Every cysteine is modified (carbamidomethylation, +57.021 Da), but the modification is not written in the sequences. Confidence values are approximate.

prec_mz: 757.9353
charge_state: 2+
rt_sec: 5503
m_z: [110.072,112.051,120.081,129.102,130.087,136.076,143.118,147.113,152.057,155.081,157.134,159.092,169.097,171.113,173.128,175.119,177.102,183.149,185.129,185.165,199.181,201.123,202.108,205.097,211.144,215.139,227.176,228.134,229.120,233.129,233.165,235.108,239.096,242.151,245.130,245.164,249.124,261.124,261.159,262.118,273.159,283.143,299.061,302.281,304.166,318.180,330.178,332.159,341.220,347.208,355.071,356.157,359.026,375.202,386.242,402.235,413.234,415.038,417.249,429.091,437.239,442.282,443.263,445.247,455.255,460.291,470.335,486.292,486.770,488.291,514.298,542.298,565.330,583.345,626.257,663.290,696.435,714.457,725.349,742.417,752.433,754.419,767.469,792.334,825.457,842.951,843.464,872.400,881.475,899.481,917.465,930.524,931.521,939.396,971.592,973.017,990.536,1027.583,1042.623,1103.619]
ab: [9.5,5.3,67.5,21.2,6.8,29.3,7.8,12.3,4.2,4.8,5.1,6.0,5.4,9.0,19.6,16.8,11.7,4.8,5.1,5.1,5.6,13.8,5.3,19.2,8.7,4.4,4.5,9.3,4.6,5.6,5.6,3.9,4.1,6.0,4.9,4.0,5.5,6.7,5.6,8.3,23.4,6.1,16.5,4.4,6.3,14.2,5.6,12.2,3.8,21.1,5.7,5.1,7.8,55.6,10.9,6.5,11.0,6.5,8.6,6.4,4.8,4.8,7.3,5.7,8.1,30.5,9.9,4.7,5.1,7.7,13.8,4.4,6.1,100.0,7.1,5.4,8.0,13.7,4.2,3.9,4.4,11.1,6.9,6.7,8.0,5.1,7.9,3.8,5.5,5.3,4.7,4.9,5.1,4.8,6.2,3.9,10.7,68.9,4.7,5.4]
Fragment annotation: 120.081 F immonium, 129.102 y1-H2O, 130.087 y1-NH3, 136.076 Y immonium, 143.118 LG-CO internal, 147.113 y1, 157.134 AL-CO internal, 171.113 LG internal, 177.102 a2, 183.149 IP-CO internal, 185.129 AL internal, 205.097 b2, 211.144 IP internal, 233.129 PY-CO internal, 233.165 FL-CO internal, 235.108 YA internal, 261.124 PY internal, 261.159 FL internal, 318.180 b3, 332.159 PYA internal, 347.208 a4, 375.202 b4, 437.239 PPLE internal, 445.247 IPYA internal, 460.291 a5, 486.292 y4, 488.291 b5, 514.298 y9++, 542.298 PYALP internal, 565.330 y5-H2O, 583.345 y5, 696.435 y6, 767.469 y7, 930.524 y8, 931.521 y8 13C, 1027.583 y9
Putative peptide: GFLGIPYALPPLEK, 0.99
Modified residues: none; Molecular formula: C75H115N15O18; Calculated monoisotopic mass: 1513.8545 Da; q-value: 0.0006; Precursor neutral mass: 1513.856 Da; Stretches of unproven order: G1-F2, P11-E13

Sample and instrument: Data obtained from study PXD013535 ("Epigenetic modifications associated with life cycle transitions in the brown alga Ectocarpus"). The sample analysed here came from Ectocarpus siliculosus. The enzyme used for digestion was trypsin. Instrument: Q Exactive HF-X, HCD.